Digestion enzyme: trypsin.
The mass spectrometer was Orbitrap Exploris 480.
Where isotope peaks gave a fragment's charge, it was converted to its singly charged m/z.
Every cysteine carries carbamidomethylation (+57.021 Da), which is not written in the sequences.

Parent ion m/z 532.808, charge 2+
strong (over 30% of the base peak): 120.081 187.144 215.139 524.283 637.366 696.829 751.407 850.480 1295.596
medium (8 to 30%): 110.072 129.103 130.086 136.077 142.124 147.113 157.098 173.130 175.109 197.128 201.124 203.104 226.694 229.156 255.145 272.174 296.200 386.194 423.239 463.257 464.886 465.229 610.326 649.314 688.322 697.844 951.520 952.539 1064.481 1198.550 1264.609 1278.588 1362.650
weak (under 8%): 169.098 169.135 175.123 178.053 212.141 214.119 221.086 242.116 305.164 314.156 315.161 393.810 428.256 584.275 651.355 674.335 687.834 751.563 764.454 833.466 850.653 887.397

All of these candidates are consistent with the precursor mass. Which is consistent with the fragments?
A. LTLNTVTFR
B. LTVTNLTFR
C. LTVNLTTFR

Answer: C, LTVNLTTFR.

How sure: near certain
Marked peaks:
120.081	imm(F)
173.130	internal TV-CO
175.109	internal TT-CO
187.144	a2+
197.128	b2-H2O+
201.124	internal TV
203.104	internal TT
214.119	internal VN
215.139	b2+
296.200	b3-H2O+
305.164	y2-NH3+
423.239	y3+
428.256	b4+
463.257	internal LTTF
524.283	y4+
637.366	y5+
751.407	y6+
833.466	y7-NH3+
850.480	y7+
951.520	y8+